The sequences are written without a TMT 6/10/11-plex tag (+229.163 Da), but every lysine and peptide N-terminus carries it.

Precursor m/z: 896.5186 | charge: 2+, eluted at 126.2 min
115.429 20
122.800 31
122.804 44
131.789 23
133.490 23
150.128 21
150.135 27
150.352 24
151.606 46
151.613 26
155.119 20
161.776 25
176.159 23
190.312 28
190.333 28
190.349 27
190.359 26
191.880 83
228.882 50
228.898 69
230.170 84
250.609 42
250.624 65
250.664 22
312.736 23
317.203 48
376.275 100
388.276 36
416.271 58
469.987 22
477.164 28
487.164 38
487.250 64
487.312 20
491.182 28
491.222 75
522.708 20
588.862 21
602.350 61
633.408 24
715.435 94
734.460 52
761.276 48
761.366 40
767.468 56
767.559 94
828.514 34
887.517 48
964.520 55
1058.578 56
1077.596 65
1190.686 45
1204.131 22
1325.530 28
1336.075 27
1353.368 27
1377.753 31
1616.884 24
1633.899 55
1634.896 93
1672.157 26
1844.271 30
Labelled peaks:
376.275  y1 +K
633.408  y4 +GTV
734.460  y5 +T
964.520  y7 +DD
1077.596  y8 +I
1190.686  y9 +I
317.203  b1 +S
416.271  b2 +V
602.350  b3 +W
715.435  b4 +I
828.514  b5 +I
1058.578  b7 +DD
388.276  a2
887.517  precursor-H2O 2+
230.170  tag ion
Top hit: SVWIIDDTGTVK (0.99)
Modified residues: only the fixed ones; Chemical formula: C76[13C]8H136N16[15N]2O24; Mass error: +2.4 ppm; Matched intensity: 33%; Order not shown by the fragments: G9-V11

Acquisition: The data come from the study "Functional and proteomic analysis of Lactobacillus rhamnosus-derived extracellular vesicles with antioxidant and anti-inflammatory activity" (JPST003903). Species sampled: Lacticaseibacillus rhamnosus. Sample details: strain: BS-Pro-8 (KCTC 15876BP); material: bacterial vesicles (extracellular vesicles and cell-derived vesicles, pooled); method: TMT 6-plex, nano-LC C18, Orbitrap Exploris 480; tmt channels: extracellular vesicles and cell-derived vesicles. The peptides result from digestion with trypsin. Fragmentation method: HCD.